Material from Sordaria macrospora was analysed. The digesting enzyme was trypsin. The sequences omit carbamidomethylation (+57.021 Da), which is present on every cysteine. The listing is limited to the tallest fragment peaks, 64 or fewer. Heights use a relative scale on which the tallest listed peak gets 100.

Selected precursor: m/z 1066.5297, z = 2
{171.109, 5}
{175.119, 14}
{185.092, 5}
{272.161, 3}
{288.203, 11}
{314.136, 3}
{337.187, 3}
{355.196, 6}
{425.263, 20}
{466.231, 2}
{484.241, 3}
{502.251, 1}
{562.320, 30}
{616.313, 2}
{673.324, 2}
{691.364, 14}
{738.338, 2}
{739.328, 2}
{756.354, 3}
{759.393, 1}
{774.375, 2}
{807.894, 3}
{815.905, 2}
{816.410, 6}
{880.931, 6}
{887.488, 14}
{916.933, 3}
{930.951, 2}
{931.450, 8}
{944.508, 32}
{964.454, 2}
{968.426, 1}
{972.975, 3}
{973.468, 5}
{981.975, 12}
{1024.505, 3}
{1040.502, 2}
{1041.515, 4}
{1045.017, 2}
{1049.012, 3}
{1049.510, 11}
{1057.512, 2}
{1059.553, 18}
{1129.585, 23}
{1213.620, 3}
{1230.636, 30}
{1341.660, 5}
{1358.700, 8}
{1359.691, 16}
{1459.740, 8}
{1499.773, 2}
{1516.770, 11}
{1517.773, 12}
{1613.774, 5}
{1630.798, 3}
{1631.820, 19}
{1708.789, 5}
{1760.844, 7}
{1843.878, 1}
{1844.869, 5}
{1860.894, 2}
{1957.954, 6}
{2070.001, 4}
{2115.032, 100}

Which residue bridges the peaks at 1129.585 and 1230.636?
A gap of 101.051 fits threonine (T), residue mass 101.048.

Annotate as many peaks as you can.
175.12 y1
272.16 b3
288.20 y2
355.20 b4-H2O
425.26 y3
484.24 b5-H2O
502.25 b5
562.32 y4
673.32 b7
691.36 y5
756.35 b8-H2O
774.38 b8
815.91 y15^2
887.49 y7
930.95 y17^2
944.51 y8
972.98 y18-NH3^2
1041.52 y9-NH3
1057.51 precursor-H2O^2
1129.59 y10
1213.62 y11-NH3
1230.64 y11
1341.66 y12-NH3
1358.70 y12
1459.74 y13
1516.77 y14
1517.77 y14 isotope
1613.77 y15-NH3
1630.80 y15
1843.88 y17-NH3
1844.87 b18
1860.89 y17
1957.95 b19

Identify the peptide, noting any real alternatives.
AVTTENGTQTANGPVEHHIR, 99%

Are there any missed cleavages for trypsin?
No missed cleavages.